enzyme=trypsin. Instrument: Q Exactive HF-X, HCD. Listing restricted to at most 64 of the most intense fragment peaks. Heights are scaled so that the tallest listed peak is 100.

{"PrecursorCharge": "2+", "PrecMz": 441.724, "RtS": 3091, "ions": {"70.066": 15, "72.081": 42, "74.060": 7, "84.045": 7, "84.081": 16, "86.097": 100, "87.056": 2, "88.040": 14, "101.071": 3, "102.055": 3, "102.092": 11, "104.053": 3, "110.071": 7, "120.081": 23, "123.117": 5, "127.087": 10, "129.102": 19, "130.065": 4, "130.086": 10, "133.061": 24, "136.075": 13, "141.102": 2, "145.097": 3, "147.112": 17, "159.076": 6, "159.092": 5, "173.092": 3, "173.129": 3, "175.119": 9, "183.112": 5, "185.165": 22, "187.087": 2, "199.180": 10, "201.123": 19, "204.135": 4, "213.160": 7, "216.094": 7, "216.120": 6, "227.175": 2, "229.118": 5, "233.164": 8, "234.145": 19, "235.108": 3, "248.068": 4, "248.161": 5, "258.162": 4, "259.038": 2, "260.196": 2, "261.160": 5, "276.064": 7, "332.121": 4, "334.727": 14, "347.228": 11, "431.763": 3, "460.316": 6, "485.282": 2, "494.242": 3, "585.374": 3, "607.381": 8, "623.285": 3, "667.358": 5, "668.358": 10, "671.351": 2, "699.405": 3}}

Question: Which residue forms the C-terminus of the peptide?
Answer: Lysine, K.

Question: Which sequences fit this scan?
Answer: DC[+57.0215]FILSK
Confidence in the match: 95%
Other possibilities: none in contention

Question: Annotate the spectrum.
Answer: 86.097 [imm L/I] | 120.081 [imm F] | 129.102 [y1-H2O] | 234.145 [y2] | 147.112 [y1] | 84.081 [imm K-NH3] | 88.040 [a1] | 347.228 [y3] | 130.086 [y1-NH3] | 607.381 [y5] | 276.064 [b2] | 460.316 [y4] | 248.068 [a2]

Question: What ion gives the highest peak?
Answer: That peak, m/z 86.097, is imm L/I: the immonium ion of leucine or isoleucine.

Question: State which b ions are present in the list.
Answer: b2.

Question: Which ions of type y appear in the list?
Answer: y1, y2, y3, y4 and y5.

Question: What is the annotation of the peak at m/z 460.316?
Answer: The signal at m/z 460.316 is annotated y4: the last 4 residues (ILSK), charge 1+.